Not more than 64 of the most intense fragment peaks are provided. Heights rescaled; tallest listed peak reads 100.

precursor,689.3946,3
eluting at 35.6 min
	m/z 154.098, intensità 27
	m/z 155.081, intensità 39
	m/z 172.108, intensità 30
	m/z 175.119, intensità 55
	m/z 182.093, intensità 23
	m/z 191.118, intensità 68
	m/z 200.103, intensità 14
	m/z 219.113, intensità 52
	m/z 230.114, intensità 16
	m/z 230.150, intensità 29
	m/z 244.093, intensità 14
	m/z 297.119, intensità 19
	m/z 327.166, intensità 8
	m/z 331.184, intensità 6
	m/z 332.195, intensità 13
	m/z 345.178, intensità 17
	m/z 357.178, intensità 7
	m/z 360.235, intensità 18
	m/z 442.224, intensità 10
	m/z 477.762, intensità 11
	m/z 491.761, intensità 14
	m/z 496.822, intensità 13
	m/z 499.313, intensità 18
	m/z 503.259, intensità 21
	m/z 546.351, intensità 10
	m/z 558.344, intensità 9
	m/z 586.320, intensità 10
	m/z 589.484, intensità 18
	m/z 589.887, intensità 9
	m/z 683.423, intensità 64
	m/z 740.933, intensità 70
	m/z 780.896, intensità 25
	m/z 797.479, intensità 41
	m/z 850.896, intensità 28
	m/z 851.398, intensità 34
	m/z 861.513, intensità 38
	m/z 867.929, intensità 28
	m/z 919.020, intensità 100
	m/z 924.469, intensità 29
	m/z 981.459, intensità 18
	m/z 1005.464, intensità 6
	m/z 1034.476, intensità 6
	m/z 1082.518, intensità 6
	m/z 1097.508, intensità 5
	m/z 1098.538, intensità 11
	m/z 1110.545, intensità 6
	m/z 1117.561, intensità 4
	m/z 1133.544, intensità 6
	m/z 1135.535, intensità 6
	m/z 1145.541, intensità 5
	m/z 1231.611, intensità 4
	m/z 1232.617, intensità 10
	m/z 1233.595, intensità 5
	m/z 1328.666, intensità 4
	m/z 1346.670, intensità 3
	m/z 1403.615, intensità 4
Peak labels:
- y1 +R, 175.119
- y4 +PAR, 499.313
- y9++, 496.822
- y14++, 740.933
- y15++ +L, 797.479
- y16++ +Q, 861.513
- y17++ +D, 919.020
- b2 +TK, 230.150
- b3 +D, 345.178
- b5 +QL, 586.320
- b3-H2O, 327.166
- int(DQL), 357.178
Candidates, best first: {"TKDQLDSTGKPLVALPARR": "probable, 90%"}
PTMs: none
Molecular formula: C89H156N28O28
Measured neutral mass: 2065.162 Da

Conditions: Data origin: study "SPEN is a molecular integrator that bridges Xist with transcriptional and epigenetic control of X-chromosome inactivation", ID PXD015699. The analysed material came from Mus musculus. Sample details: material: nuclear extract; extract: GFP-trap immunoprecipitate. The enzyme used for digestion was trypsin. How were the spectra acquired? On Q Exactive HF-X, using HCD.